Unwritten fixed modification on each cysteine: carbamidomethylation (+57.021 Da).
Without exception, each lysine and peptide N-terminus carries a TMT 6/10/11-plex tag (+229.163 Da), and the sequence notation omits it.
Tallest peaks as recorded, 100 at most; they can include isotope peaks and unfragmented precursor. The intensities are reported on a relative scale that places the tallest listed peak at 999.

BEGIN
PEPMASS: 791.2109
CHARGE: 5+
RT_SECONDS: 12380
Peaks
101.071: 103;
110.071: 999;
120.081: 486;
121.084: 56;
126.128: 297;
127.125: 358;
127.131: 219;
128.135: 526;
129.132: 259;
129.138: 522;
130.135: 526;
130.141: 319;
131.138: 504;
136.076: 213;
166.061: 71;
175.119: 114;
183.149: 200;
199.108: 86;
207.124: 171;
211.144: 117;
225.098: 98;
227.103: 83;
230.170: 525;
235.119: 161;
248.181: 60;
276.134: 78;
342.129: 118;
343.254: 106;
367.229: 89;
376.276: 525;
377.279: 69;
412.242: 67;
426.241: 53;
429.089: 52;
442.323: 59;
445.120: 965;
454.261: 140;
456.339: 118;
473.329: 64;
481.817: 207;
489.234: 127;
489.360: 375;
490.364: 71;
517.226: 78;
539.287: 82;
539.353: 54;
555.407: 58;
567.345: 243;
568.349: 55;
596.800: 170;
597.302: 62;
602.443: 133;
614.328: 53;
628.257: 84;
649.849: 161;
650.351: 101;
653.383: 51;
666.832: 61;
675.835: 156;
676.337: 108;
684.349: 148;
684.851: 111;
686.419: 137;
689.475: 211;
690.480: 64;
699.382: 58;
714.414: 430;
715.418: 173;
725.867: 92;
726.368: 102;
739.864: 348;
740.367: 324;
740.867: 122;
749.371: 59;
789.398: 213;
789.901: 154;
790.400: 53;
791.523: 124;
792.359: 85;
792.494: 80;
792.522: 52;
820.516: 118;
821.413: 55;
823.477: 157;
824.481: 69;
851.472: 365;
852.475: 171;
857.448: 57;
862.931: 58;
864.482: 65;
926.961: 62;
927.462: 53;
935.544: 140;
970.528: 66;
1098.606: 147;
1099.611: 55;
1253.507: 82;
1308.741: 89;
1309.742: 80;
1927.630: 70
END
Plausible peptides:
1. HSLFHPEDTGQVFQVSHSFPHPLYDMSLLK (99%)
Mods: only the fixed ones; Calculated mass: 3951.0184 Da; Error: -0.1 ppm; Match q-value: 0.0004; Organism: Homo sapiens
Labelled peaks: [(101.071, "imm Q"), (110.071, "imm H"), (120.081, "imm F"), (121.084, "imm F iso1"), (126.128, "reporter ion"), (127.125, "reporter ion"), (127.131, "reporter ion"), (128.135, "reporter ion"), (129.132, "reporter ion"), (129.138, "reporter ion"), (130.135, "reporter ion"), (130.141, "reporter ion"), (131.138, "reporter ion"), (136.076, "imm Y"), (183.149, "internal-PL-28"), (199.108, "internal-PE-28"), (207.124, "internal-HP-28"), (211.144, "internal-PL"), (225.098, "internal-SH"), (227.103, "internal-PE"), (230.170, "tag ion"), (235.119, "internal-HP"), (276.134, "internal-FQ"), (342.129, "internal-PED"), (367.229, "b1"), (376.276, "y1"), (377.279, "y1 iso1"), (426.241, "b5^2"), (454.261, "b2"), (489.234, "internal-PLYD"), (489.360, "y2"), (490.364, "y2 iso1"), (539.287, "b7^2"), (539.353, "a3"), (567.345, "b3"), (568.349, "b3 iso1"), (596.800, "b8^2"), (597.302, "b8^2 iso1"), (602.443, "y3"), (628.257, "internal-PEDTGQ"), (666.832, "b10-18^2"), (675.835, "b10^2"), (676.337, "b10^2 iso1"), (686.419, "a4"), (689.475, "y4"), (690.480, "y4 iso1"), (714.414, "b4"), (715.418, "b4 iso1"), (739.864, "b11^2"), (740.367, "b11^2 iso1"), (740.867, "b11^2 iso2"), (789.398, "b12^2"), (789.901, "b12^2 iso1"), (790.400, "b12^2 iso2"), (820.516, "y5"), (823.477, "a5"), (824.481, "a5 iso1"), (851.472, "b5"), (852.475, "b5 iso1"), (862.931, "b13^2"), (926.961, "b14^2"), (927.462, "b14^2 iso1"), (935.544, "y6"), (1098.606, "y7"), (1099.611, "y7 iso1"), (1308.741, "y9"), (1309.742, "y9 iso1")]

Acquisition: Species sampled: Homo sapiens. Conditions of this sample: material: seminal plasma. Peptides were generated by digestion with trypsin. Tandem mass spectra were obtained on LTQ Orbitrap Velos by means of HCD fragmentation.